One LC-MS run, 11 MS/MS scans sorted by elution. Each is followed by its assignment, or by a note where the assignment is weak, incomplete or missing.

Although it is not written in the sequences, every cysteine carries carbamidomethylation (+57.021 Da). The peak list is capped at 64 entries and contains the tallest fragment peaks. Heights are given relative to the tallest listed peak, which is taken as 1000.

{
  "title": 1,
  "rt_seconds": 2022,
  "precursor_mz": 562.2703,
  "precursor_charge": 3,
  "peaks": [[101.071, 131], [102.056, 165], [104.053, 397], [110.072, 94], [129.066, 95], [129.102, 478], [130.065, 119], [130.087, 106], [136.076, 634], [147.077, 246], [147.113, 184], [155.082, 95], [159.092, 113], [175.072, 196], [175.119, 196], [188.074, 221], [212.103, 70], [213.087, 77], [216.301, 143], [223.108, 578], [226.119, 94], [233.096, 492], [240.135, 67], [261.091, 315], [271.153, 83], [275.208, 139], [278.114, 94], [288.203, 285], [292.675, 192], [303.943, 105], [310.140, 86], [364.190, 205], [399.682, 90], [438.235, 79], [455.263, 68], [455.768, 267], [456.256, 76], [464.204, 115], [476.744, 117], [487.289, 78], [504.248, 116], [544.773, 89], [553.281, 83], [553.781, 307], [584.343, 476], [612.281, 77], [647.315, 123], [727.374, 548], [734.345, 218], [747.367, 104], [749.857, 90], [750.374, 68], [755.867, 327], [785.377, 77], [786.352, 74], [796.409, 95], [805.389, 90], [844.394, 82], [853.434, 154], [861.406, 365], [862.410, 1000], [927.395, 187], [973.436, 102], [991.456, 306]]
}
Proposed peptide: SSPERNDWEPPDKK
Match confidence: 90%
Monoisotopic mass: 1683.7853 Da | Precursor error: +2.3 ppm | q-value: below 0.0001 | Residues the ladder does not order: P3-E9, P11-D12
Ions assigned: 102.056 = imm. E | 129.102 = y(1)-H2O | 130.087 = y(1)-NH3 | 147.077 = a(2) | 147.113 = y(1) | 159.092 = imm. W | 175.072 = b(2) | 275.208 = y(2) | 292.675 = y(5)(2+) | 487.289 = y(4) | 504.248 = y(12)(3+) | 584.343 = y(5) | 755.867 = y(12)(2+)

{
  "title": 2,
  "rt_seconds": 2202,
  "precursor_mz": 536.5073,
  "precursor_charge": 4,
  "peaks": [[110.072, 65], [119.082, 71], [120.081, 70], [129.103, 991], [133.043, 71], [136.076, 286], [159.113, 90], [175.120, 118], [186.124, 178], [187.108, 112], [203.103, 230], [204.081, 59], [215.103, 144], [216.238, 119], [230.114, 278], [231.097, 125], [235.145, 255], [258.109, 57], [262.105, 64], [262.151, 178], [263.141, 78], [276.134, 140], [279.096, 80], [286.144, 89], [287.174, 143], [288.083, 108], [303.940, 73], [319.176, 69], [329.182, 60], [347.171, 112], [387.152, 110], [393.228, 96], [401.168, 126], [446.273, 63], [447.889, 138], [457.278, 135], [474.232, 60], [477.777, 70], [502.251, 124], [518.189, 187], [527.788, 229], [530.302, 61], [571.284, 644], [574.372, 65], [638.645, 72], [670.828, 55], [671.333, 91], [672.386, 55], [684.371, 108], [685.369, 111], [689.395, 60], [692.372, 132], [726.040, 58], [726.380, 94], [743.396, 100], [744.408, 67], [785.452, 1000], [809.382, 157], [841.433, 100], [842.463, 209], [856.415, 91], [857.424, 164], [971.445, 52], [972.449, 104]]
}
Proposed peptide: TECAETPRDEPPADGTLKR
Match confidence: 90%
Monoisotopic mass: 2142.0011 Da | Precursor error: -0.5 ppm | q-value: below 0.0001 | Residues the ladder does not order: T1-E2, C3-A4, E5-T6, P7-E10, P11-A13, G15-K18
Ions assigned: 133.043 = imm. C(cam) | 175.120 = y(1) | 203.103 = a(2) | 231.097 = b(2) | 477.777 = y(9)(2+) | 574.372 = y(5) | 689.395 = y(6) | 726.380 = y(13)(2+) | 743.396 = y(7)-NH3 | 841.433 = y(15)(2+)
Probable co-eluting peptide: VDGDLPPDSR/2 at m/z 535.76, with 215.103 = b(2) | 262.151 = y(2) | 387.152 = b(4) | 474.232 = y(4) | 571.284 = y(5) | 684.371 = y(6) | 856.415 = y(8) | 971.445 = y(9)

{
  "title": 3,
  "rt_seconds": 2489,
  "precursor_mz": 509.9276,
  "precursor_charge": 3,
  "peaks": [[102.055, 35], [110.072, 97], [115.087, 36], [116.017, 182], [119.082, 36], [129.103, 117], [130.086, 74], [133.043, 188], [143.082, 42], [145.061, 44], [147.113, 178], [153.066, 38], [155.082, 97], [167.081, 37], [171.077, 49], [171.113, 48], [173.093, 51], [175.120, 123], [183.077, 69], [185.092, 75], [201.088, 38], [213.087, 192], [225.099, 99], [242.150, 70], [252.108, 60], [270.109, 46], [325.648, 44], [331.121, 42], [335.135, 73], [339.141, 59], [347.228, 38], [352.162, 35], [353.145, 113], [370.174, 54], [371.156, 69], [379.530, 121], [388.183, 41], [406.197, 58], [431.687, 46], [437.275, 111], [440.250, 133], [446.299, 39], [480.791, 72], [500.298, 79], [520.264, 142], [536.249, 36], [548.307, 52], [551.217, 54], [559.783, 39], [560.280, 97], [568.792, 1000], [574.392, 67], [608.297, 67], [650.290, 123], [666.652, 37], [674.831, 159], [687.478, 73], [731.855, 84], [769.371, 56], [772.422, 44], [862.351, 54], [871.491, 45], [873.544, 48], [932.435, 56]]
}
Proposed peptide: LGAAPSVYGGAGGHGTR
Match confidence: 90%
Monoisotopic mass: 1526.7590 Da | Precursor error: +1.3 ppm | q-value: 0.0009 | Residues the ladder does not order: L1-G2, P5-V7, G9-T16
Ions assigned: 110.072 = imm. H | 171.113 = b(2) | 175.120 = y(1) | 242.150 = b(3) | 608.297 = y(13)(2+) | 769.371 = y(9) | 932.435 = y(10)

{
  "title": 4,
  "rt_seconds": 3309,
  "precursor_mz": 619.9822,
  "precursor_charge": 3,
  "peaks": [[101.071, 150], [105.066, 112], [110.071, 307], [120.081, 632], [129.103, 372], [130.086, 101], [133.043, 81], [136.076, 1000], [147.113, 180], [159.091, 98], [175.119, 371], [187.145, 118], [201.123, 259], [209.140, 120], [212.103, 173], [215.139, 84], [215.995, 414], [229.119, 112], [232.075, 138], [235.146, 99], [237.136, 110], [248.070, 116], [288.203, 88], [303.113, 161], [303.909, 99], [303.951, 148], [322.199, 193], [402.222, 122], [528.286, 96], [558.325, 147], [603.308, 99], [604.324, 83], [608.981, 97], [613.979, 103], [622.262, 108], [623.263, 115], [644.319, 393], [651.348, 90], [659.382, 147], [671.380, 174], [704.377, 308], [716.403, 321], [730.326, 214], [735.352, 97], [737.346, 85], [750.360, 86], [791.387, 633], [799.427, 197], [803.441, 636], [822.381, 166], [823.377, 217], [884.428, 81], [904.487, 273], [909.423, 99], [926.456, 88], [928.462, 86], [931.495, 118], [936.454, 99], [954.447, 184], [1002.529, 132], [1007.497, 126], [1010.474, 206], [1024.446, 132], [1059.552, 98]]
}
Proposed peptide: DRGAMIFYTSGTTGRPK
Match confidence: 99%
Monoisotopic mass: 1856.9203 Da | Precursor error: +2.4 ppm | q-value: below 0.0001 | Residues the ladder does not order: D1-I6, T12-P16
Ions assigned: 120.081 = imm. F | 129.103 = y(1)-H2O | 130.086 = y(1)-NH3 | 136.076 = imm. Y | 147.113 = y(1) | 402.222 = y(8)(2+) | 613.979 = precursor-H2O(3+) | 644.319 = b(6) | 659.382 = y(6) | 716.403 = y(7) | 791.387 = b(7) | 803.441 = y(8) | 904.487 = y(9) | 926.456 = a(8) | 954.447 = b(8)

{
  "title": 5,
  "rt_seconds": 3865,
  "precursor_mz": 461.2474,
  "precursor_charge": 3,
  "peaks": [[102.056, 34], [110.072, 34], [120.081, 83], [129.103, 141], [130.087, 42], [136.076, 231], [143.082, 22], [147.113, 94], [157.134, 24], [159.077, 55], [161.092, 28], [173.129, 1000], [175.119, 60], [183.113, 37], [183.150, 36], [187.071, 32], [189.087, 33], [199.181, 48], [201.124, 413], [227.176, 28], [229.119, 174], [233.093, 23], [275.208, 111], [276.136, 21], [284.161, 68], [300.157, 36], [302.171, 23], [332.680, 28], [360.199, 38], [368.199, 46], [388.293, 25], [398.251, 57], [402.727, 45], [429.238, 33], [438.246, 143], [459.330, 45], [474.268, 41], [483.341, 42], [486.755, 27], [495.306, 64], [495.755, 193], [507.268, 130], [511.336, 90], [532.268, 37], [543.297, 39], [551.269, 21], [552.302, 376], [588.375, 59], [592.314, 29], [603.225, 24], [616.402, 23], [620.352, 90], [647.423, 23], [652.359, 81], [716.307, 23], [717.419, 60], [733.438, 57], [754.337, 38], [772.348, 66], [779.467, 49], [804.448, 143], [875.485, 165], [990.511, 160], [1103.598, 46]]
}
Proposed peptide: YNDPIYVKLEK
Match confidence: 90%
Monoisotopic mass: 1380.7289 Da | Precursor error: -6.2 ppm | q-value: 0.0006 | Residues the ladder does not order: Y1-D3, P4-I5, V7-E10
Ions assigned: 102.056 = imm. E | 129.103 = y(1)-H2O | 130.087 = y(1)-NH3 | 136.076 = imm. Y | 147.113 = y(1) | 495.306 = y(8)(2+) | 616.402 = y(5) | 779.467 = y(6)
Probable co-eluting peptide: STLLFGQR/2 at m/z 461.26, with 175.119 = y(1) | 189.087 = b(2) | 302.171 = b(3) | 360.199 = y(3) | 507.268 = y(4) | 620.352 = y(5) | 733.438 = y(6)

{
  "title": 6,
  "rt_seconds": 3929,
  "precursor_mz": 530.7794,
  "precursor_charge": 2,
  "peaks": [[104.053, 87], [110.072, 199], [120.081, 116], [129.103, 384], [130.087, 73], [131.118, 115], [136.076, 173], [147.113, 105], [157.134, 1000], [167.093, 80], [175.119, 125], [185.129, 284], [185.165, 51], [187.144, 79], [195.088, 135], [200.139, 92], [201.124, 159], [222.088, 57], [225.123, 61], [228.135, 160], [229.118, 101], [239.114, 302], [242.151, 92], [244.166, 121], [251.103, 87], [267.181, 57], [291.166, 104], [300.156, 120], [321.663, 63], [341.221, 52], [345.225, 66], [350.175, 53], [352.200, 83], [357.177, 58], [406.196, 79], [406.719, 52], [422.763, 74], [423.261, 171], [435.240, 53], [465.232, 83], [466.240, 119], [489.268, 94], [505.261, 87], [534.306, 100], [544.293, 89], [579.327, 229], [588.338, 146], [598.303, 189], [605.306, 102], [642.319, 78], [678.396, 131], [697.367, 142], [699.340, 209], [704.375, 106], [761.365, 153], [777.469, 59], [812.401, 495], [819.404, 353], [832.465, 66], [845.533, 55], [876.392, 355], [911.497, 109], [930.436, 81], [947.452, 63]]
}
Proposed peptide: IQDVMEGLR
Match confidence: 90%
Monoisotopic mass: 1059.5383 Da | Precursor error: +5.6 ppm | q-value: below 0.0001 | Residues the ladder does not order: M5-E6, G7-L8
Ions assigned: 104.053 = imm. M | 175.119 = y(1) | 225.123 = b(2)-NH3 | 242.151 = b(2) | 345.225 = y(3) | 357.177 = b(3) | 465.232 = y(8)-H2O(2+) | 605.306 = y(5) | 704.375 = y(6) | 819.404 = y(7) | 930.436 = y(8)-NH3 | 947.452 = y(8)
Probable co-eluting peptide: ALDYYM(ox)LR/2 at m/z 530.76, with 185.129 = b(2) | 300.156 = b(3) | 435.240 = y(3) | 598.303 = y(4) | 761.365 = y(5) | 876.392 = y(6)

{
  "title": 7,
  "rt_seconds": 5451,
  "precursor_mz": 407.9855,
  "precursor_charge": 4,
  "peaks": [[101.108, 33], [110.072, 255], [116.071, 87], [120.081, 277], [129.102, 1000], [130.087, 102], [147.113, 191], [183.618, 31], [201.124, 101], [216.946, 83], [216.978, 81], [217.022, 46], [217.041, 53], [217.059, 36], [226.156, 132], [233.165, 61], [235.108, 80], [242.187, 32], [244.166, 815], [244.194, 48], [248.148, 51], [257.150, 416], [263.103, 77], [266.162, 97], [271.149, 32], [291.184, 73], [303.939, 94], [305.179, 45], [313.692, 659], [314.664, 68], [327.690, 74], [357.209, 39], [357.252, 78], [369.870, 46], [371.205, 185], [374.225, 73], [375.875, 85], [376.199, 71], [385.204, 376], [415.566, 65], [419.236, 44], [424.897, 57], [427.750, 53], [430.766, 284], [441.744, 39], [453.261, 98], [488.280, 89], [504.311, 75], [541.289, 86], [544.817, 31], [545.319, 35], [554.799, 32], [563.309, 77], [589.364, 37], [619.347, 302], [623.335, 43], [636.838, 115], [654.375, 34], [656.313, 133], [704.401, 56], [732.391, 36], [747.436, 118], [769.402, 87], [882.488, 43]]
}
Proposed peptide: HKAGFLDLKDFLPK
Match confidence: 99%
Monoisotopic mass: 1627.9086 Da | Precursor error: +2.6 ppm | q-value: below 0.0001 | Residues the ladder does not order: H1-K2, A3-F5
Ions assigned: 101.108 = imm. K | 110.072 = imm. H | 120.081 = imm. F | 129.102 = y(1)-H2O | 130.087 = y(1)-NH3 | 147.113 = y(1) | 226.156 = y(2)-H2O | 235.108 = int(DF-CO) | 242.187 = int(LK) | 244.166 = y(2) | 248.148 = b(2)-H2O | 263.103 = int(DF) | 266.162 = b(2) | 271.149 = b(5)(2+) | 327.690 = b(6)(2+) | 357.252 = y(3) | 374.225 = y(6)(2+) | 375.875 = b(10)(3+) | 376.199 = b(7)-H2O(2+) | 385.204 = b(7)(2+) | 424.897 = b(11)(3+) | 430.766 = y(7)(2+) | 441.744 = b(8)(2+) | 488.280 = y(8)(2+) | 541.289 = b(5) | 544.817 = y(9)(2+) | 545.319 = y(9)(2+) isotope | 554.799 = b(10)-NH3(2+) | 563.309 = b(10)(2+) | 619.347 = y(5) | 636.838 = b(11)(2+) | 654.375 = b(6) | 747.436 = y(6) | 769.402 = b(7) | 882.488 = b(8)

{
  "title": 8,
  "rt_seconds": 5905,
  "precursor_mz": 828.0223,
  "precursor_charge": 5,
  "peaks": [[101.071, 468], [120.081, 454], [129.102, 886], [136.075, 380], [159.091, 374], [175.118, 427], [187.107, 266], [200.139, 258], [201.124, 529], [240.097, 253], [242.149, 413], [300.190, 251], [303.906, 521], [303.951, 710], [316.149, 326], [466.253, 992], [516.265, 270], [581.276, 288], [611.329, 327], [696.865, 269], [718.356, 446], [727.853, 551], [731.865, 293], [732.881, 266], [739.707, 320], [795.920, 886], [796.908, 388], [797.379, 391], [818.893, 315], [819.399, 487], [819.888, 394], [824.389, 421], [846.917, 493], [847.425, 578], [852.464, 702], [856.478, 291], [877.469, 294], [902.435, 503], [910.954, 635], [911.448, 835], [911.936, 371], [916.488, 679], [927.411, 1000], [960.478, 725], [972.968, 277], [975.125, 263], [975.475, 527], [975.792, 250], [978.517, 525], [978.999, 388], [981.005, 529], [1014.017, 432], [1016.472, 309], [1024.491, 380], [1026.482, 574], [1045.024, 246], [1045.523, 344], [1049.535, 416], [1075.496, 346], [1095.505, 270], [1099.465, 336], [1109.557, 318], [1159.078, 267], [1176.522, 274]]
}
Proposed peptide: KVHEEEIRELQAQLQEQQVQVEMDM(ox)SKPDLTAALR
Match confidence: 45%
Not ruled out: KVHEEEIRELQAQLQEQQVQVEM(ox)DMSKPDLTAALR, 40%
Same sequence; the site is what is uncertain.
Ions assigned, taking the likeliest candidate: 101.071 = imm. Q | 175.118 = y(1) | 611.329 = b(15)(3+) | 739.707 = b(18)(3+) | 795.920 = b(13)(2+) | 797.379 = y(14)(2+) | 846.917 = y(15)(2+) | 847.425 = b(7)-H2O | 852.464 = b(14)(2+) | 856.478 = y(8) | 902.435 = y(16)-NH3(2+) | 910.954 = y(16)(2+) | 911.448 = y(16)(2+) isotope | 916.488 = b(15)(2+) | 960.478 = y(17)(2+) | 981.005 = b(16)(2+) | 1024.491 = y(18)(2+) | 1045.024 = b(17)(2+) | 1045.523 = b(17)(2+) isotope
Probable co-eluting peptide: SIVTDLVSQMDPHGR/2 at m/z 827.92, with 201.124 = b(2) | 300.190 = b(3) | 466.253 = y(4) | 516.265 = b(5) | 581.276 = y(5) | 927.411 = y(8) | 1026.482 = y(9)

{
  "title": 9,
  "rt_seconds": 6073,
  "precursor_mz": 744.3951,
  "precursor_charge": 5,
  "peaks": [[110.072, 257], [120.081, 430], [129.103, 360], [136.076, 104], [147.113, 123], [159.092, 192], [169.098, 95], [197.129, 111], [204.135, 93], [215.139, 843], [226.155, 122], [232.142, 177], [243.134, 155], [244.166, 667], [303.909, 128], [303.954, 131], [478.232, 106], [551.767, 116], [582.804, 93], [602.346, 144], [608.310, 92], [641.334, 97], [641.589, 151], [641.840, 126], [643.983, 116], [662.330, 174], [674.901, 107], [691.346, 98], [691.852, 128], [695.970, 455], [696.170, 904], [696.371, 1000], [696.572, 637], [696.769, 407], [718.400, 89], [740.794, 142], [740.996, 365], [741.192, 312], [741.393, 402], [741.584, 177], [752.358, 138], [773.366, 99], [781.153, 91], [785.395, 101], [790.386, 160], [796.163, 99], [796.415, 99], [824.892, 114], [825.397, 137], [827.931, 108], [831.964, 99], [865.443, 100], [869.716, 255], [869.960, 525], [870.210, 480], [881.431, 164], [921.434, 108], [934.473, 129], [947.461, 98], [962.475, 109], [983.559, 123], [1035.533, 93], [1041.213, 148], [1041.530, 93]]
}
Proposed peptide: EIPAKIIFEDDRCLAFHDISPQAPTHFLVIPK
Match confidence: 60%
Ions assigned: 110.072 = imm. H | 120.081 = imm. F | 129.103 = y(1)-H2O | 147.113 = y(1) | 215.139 = a(2) | 226.155 = y(2)-H2O | 243.134 = b(2) | 244.166 = y(2) | 695.970 = y(30)(5+) | 696.170 = y(30)(5+) isotope | 696.371 = y(30)(5+) 2nd isotope | 696.572 = y(30)(5+) 3rd isotope | 740.794 = precursor-H2O(5+) | 740.996 = precursor-NH3(5+) | 741.192 = precursor-NH3(5+) isotope | 741.393 = precursor-NH3(5+) 2nd isotope | 785.395 = b(13)-H2O(2+) | 831.964 = y(15)(2+)

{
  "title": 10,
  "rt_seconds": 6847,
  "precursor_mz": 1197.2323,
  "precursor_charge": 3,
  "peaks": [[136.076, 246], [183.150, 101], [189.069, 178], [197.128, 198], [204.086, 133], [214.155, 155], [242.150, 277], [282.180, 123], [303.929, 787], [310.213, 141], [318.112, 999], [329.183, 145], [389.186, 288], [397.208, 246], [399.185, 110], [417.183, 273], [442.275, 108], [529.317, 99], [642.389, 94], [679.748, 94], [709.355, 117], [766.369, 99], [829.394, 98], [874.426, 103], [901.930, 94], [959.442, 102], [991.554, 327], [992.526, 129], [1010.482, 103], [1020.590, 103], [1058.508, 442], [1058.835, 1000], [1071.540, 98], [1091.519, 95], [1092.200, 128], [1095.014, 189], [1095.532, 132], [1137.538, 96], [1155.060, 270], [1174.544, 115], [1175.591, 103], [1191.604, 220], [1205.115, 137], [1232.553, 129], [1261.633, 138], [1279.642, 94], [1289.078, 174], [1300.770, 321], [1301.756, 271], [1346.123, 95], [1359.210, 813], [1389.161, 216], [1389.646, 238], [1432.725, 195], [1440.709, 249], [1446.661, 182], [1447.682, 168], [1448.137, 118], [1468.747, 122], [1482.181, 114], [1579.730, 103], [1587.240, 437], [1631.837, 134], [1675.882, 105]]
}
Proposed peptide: MGEVPLADSILCDGLTDAFHNYHMGITAENVAK
Match confidence: 90%
Monoisotopic mass: 3588.6687 Da | Precursor error: +1.8 ppm | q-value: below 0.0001 | Residues the ladder does not order: M1-G2, P5-L6, S9-I10, C12-D13, G14-T16, A18-H20, N21-K33
Ions assigned: 136.076 = imm. Y | 189.069 = b(2) | 282.180 = int(PLA) | 310.213 = int(VPL) | 318.112 = b(3) | 389.186 = a(4) | 397.208 = int(PLAD) | 417.183 = b(4) | 901.930 = y(16)(2+) | 959.442 = y(17)(2+) | 1091.519 = y(30)(3+) | 1095.014 = y(20)(2+) | 1232.553 = y(22)(2+) | 1289.078 = y(23)(2+) | 1389.161 = y(25)(2+) | 1446.661 = y(26)(2+) | 1447.682 = y(13) | 1482.181 = y(27)(2+) | 1587.240 = y(29)(2+)

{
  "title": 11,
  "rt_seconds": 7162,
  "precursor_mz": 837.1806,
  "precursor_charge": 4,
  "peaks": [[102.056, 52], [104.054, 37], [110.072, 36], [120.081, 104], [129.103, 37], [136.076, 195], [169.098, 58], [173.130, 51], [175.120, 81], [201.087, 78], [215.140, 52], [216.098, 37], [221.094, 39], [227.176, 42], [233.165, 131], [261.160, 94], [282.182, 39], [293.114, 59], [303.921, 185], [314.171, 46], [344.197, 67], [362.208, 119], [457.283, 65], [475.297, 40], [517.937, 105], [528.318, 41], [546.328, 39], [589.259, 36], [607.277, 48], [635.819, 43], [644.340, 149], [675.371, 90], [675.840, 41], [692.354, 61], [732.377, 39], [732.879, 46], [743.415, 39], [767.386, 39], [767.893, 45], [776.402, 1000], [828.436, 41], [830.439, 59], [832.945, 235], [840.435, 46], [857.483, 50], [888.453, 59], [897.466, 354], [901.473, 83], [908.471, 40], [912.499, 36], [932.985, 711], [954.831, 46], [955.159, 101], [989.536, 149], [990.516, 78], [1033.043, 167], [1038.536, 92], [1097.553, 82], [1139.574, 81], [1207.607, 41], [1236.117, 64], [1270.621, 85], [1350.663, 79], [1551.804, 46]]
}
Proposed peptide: LFTLAESLGGYESLAELPAIMTHASVPEKDR
Match confidence: 99%
Monoisotopic mass: 3344.6962 Da | Precursor error: -0.9 ppm | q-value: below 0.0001 | Residues the ladder does not order: L1-F2, S7-L8, S13-L14, P18-A19, P27-D30
Ions assigned: 102.056 = imm. E | 104.054 = imm. M | 110.072 = imm. H | 120.081 = imm. F | 136.076 = imm. Y | 169.098 = int(PA) | 175.120 = y(1) | 201.087 = int(AE) | 215.140 = int(TL) | 221.094 = int(GY) | 233.165 = a(2) | 261.160 = b(2) | 282.182 = int(LPA) | 293.114 = int(YE) | 314.171 = int(LAE) | 344.197 = b(3)-H2O | 362.208 = b(3) | 457.283 = b(4)-H2O | 475.297 = b(4) | 517.937 = y(14)(3+) | 528.318 = b(5)-H2O | 546.328 = b(5) | 635.819 = y(11)(2+) | 644.340 = y(5) | 675.371 = b(6) | 692.354 = y(12)(2+) | 743.415 = y(6) | 767.893 = y(14)-NH3(2+) | 776.402 = y(14)(2+) | 830.439 = y(7) | 832.945 = y(15)(2+) | 857.483 = b(8)-H2O | 888.453 = y(16)-H2O(2+) | 897.466 = y(16)(2+) | 901.473 = y(8) | 932.985 = y(17)(2+) | 989.536 = b(10) | 1033.043 = y(19)(2+) | 1038.536 = y(9) | 1097.553 = y(20)(2+) | 1139.574 = y(10) | 1207.607 = y(22)(2+) | 1236.117 = y(23)(2+) | 1270.621 = y(11) | 1350.663 = b(13)-H2O | 1551.804 = y(14)

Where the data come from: The sample was sourced from Mus musculus. The protein sample was treated with trypsin for digestion. Acquired on Q Exactive HF-X with HCD.